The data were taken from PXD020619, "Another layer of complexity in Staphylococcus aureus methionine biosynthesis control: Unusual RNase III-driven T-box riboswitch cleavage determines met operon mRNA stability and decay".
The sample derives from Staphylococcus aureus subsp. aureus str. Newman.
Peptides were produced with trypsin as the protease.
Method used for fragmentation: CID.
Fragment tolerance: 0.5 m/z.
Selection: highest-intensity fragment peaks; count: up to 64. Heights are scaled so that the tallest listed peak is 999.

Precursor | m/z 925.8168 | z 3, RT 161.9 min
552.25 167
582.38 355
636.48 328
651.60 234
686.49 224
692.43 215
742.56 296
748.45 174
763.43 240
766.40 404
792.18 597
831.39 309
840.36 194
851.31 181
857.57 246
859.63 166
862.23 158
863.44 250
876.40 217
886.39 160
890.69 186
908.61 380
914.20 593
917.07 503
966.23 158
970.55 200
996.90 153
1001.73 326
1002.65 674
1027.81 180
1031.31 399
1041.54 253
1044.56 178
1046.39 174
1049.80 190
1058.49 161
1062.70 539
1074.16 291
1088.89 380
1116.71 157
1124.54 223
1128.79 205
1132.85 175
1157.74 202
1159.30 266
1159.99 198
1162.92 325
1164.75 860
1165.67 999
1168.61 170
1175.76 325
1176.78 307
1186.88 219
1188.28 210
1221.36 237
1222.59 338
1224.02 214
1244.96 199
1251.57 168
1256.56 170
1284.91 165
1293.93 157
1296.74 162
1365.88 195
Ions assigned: y7 763.43 | y8 876.40 | y10 1062.70 | y11 1175.76 | y16(2+) 831.39 | b5 582.38 | b7 766.40 | b9 1058.49 | b16(2+) 857.57 | b23(2+) 1221.36 | y10-H2O 1044.56 | y11-H2O 1157.74 | b7-H2O 748.45 | b9-NH3 1041.54 | b11-H2O 1168.61 | b14-H2O(2+) 742.56 | b15-H2O(2+) 792.18 | b22-H2O(2+) 1162.92 | y17(2+) or y8-NH3 859.63
Top hit: [Delta:H(2)C(2)]-ENIQAALEYGAVDTVIDAIDTIVTSK
Assignment confidence: 40%
Measured neutral mass: 2774.429 Da